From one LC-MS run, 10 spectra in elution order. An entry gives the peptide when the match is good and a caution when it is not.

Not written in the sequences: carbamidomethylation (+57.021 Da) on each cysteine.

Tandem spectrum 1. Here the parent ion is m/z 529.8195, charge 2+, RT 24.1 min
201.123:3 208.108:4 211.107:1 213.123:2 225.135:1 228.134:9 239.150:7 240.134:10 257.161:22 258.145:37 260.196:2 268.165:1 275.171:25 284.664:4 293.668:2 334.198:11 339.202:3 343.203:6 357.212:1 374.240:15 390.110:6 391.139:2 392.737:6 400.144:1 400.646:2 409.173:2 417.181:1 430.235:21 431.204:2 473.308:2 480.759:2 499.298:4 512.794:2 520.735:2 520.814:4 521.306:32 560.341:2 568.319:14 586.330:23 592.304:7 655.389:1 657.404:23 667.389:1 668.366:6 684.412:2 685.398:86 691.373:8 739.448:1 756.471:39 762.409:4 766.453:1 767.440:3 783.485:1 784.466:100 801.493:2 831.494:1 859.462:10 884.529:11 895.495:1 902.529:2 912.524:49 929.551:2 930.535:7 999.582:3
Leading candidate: unassigned

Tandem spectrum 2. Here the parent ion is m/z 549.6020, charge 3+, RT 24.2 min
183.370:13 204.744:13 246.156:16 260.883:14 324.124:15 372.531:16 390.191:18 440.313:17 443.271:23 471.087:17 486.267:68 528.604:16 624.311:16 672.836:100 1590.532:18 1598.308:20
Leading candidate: AGSSPMAVRGESAAEAR
Certainty: about even
Assigned peaks:
246.16,y2
624.31,y12++
672.84,y13++

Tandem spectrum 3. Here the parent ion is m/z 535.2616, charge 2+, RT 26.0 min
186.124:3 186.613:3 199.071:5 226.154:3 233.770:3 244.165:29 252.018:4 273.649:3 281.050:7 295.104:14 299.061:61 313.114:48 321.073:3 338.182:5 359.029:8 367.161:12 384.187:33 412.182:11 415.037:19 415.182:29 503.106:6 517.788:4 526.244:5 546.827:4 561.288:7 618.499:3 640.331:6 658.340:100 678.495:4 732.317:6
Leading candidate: no confident match

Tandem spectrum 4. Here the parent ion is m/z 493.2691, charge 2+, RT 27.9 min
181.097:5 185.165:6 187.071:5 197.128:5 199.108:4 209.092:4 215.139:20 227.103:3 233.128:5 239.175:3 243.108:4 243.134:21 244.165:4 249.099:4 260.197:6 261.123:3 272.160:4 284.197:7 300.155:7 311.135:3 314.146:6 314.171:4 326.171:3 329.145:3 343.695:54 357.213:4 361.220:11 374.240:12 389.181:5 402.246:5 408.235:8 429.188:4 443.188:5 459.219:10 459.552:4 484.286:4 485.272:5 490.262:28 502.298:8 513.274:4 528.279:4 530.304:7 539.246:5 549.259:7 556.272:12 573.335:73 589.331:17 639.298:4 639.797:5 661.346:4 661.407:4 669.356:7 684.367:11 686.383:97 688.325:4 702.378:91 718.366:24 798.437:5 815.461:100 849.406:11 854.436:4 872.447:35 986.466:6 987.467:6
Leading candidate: LGEPVESVR
Certainty: highly likely
Assigned peaks:
272.16,a3
300.16,b3
326.17,internal EPV
343.70,y6++
361.22,y3
490.26,y4
589.33,y5
669.36,y6-NH3
686.38,y6
854.44,y8-H2O
872.45,y8
Probably mixed in: AVIEAQNIK/2 at m/z 493.29, with y2 260.20, b3 284.20, y3 374.24, y4 502.30, y5 573.34, y6 702.38, y7 815.46

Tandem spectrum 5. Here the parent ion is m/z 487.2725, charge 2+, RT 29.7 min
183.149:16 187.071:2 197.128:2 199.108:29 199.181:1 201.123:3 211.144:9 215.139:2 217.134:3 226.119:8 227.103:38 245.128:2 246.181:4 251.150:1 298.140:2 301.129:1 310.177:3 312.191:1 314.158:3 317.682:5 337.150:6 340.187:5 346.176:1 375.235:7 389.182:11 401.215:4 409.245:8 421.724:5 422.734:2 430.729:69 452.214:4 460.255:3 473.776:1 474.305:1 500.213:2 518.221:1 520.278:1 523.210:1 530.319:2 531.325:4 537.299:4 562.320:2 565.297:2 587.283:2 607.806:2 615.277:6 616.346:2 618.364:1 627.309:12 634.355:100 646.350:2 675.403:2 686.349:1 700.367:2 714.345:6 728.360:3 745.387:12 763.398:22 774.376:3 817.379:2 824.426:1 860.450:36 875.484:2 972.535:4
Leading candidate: LPEPQYVK
Certainty: highly likely
Assigned peaks:
183.15,a2
199.11,internal PE-CO
211.14,b2
226.12,internal PQ
227.10,internal PE
246.18,y2
312.19,a3
317.68,y5++
340.19,b3
389.18,internal PQY
409.25,y3
421.72,y7-H2O++
430.73,y7++
452.21,internal PEPQ
518.22,internal EPQY
520.28,y4-NH3
537.30,y4
565.30,b5
615.28,internal PEPQY
634.36,y5
700.37,a6
714.35,internal PEPQYV
728.36,b6
745.39,y6-H2O
763.40,y6
860.45,y7
Probably mixed in: ADSLTPAELAESKK/3 at m/z 487.26, with b2 187.07, y5 562.32, y6 675.40, y8 875.48, y9 972.54

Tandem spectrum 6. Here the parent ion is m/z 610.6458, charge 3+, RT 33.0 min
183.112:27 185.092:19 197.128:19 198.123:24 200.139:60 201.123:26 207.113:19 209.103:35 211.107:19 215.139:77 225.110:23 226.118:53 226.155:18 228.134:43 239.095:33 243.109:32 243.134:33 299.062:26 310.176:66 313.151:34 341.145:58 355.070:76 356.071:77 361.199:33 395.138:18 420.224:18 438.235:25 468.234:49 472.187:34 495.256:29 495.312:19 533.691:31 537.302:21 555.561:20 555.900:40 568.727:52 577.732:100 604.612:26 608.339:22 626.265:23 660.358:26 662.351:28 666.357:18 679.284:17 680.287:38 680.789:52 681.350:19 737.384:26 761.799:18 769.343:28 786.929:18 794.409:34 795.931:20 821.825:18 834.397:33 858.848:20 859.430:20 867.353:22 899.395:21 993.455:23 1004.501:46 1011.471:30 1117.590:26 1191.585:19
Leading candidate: LEEGAAAALGLGGGSGEKKD
Certainty: about even
Assigned peaks:
215.14,a2
243.13,b2
794.41,y18++
834.40,y9
1004.50,y11
1117.59,y12

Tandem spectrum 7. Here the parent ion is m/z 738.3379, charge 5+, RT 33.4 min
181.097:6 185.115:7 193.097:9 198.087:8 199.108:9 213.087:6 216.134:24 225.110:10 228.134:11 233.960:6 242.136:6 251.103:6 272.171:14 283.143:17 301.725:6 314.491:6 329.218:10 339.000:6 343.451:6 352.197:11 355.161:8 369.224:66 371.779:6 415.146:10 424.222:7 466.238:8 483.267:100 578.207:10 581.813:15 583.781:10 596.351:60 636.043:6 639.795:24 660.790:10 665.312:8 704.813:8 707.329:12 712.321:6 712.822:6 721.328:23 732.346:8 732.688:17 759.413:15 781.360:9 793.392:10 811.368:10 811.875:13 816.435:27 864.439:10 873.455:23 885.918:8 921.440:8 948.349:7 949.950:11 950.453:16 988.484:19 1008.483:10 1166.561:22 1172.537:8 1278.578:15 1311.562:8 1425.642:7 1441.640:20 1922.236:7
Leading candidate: unknown

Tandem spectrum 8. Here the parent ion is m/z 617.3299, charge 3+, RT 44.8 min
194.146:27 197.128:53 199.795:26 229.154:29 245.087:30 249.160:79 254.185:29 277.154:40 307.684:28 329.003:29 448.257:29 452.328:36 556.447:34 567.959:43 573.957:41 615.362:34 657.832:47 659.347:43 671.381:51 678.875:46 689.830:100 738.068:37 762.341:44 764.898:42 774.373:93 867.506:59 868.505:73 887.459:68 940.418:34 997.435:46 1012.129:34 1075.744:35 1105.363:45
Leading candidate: not identified

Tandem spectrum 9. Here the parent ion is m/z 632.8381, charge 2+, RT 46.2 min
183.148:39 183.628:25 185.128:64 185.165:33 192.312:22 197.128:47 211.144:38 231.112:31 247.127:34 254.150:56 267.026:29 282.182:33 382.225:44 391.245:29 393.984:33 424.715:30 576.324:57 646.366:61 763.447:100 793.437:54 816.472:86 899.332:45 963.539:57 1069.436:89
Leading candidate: unassigned

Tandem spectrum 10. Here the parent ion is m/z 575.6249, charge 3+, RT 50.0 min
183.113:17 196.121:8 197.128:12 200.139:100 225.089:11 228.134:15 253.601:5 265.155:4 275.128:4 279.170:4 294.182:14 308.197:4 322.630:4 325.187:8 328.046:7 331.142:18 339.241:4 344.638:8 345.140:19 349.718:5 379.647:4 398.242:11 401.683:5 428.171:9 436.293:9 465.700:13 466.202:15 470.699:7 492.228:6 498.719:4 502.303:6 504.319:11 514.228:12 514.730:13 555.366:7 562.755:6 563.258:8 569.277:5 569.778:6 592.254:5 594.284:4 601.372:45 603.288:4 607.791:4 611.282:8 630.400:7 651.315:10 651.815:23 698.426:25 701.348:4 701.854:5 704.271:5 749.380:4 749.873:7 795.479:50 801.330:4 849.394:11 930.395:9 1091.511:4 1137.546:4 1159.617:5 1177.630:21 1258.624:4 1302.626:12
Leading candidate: not identified

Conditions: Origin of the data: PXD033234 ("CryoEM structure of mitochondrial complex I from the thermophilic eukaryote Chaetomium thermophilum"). The material is from Thermochaetoides thermophila. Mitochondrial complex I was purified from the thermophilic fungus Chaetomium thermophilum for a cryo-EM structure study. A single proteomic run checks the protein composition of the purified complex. Sample details: material: purified mitochondrial complex I. enzyme=trypsin. The mass spectrometer used was Orbitrap Fusion Lumos, with HCD as the fragmentation method.